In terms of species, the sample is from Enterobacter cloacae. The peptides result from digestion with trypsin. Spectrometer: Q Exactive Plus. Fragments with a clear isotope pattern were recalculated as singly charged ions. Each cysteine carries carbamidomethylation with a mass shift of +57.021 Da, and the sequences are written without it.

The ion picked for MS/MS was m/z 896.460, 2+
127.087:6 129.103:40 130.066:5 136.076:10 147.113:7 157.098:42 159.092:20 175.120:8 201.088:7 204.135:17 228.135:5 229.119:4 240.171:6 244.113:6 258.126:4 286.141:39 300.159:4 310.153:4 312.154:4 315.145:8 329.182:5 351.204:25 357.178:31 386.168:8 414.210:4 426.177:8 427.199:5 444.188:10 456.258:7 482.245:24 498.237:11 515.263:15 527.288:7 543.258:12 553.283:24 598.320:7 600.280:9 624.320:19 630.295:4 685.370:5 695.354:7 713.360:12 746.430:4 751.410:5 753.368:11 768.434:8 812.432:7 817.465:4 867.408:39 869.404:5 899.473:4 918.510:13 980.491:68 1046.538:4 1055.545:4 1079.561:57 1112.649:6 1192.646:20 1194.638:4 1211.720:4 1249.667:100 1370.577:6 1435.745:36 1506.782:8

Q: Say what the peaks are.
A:
y1	147.113
y2	204.135
y3	351.204
y4	482.245
y5	553.283
y6	624.320
y7	753.368
y8	867.408
y9	980.491
y10	1079.561
y11	1192.646
y12	1249.667
y13	1435.745
y14	1506.782
b2	157.098
b3	286.141
b4	357.178
b5	543.258
b6	600.280
b7	713.360
b8	812.432
b7-H2O	695.354
a2	129.103
a4	329.182
a5	515.263
a7	685.370
int(EA)	201.088
int(IN)	228.135
int(VE)	229.119
int(WG)	244.113
int(AW)	258.126
int(VEA)	300.159
int(AWG)	315.145
int(NEAA)	386.168
int(EAWG)	444.188
int(WGLV)	456.258
immonium W	159.092

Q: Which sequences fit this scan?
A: GVEAWGLVINEAAMFGK
Certainty: 0.99

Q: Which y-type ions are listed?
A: y1, y2, y3, y4, y5, y6, y7, y8, y9, y10, y11, y12, y13 and y14.

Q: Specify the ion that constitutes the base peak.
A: Identity of m/z 1249.667: y12 - the last 12 residues (GLVINEAAMFGK), charge 1+.

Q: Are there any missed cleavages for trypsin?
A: Zero.

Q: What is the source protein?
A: Glycosyltransferase family 4 protein (HWQ14_12980, A0A7H8UF14), residues 272 to 288.